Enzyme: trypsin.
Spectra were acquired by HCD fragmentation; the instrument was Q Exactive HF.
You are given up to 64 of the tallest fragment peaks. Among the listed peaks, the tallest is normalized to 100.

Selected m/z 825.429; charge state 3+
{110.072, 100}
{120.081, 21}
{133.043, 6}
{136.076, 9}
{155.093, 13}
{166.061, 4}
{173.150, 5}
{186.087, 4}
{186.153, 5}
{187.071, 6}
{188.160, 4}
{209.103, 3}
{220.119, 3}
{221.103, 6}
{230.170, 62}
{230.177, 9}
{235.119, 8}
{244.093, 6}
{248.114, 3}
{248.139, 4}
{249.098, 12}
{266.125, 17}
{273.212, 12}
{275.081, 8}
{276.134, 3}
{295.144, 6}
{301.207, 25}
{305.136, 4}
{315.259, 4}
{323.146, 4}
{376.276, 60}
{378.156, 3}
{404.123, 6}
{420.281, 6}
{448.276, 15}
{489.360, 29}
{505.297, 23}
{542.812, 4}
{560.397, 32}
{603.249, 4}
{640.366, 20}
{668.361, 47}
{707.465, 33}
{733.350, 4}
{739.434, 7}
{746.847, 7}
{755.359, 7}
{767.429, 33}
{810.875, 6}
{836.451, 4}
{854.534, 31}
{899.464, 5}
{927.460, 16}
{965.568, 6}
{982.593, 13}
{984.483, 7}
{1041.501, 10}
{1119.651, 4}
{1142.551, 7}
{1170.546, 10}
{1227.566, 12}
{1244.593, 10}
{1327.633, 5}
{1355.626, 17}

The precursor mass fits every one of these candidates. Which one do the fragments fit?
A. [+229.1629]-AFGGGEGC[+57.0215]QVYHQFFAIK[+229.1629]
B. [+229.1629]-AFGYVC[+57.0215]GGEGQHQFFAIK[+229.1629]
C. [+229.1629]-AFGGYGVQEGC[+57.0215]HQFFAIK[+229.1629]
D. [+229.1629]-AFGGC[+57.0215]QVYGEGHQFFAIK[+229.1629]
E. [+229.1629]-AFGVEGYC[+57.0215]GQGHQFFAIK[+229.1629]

B = [+229.1629]-AFGYVC[+57.0215]GGEGQHQFFAIK[+229.1629].

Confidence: almost certain
Identified fragments:
110.07 imm. H
230.17 whole tag
376.28 y1+
668.36 b4+
767.43 b5+
707.47 y4+
560.40 y3+
854.53 y5+
489.36 y2+
301.21 b1+
505.30 b3+
120.08 imm. F
640.37 a4+
1355.63 b11+
266.13 internal-QH
927.46 b6+
448.28 b2+
982.59 y6+
273.21 a1+
1227.57 b10+
1041.50 b8+
1170.55 b9+
136.08 imm. Y
275.08 internal-C[+57.0215]GG
746.85 b12++
984.48 b7+
739.43 a5+
1142.55 a9+
404.12 internal-C[+57.0215]GGE
965.57 y6-NH3+
187.07 internal-GE
133.04 imm. C(cam)
420.28 a2+
295.14 internal-FF
810.88 b13++
244.09 internal-GGE
899.46 a6+
1327.63 a11+
323.15 internal-GQH
248.14 internal-QF-CO
186.09 internal-GQ
1119.65 y7+
276.13 internal-QF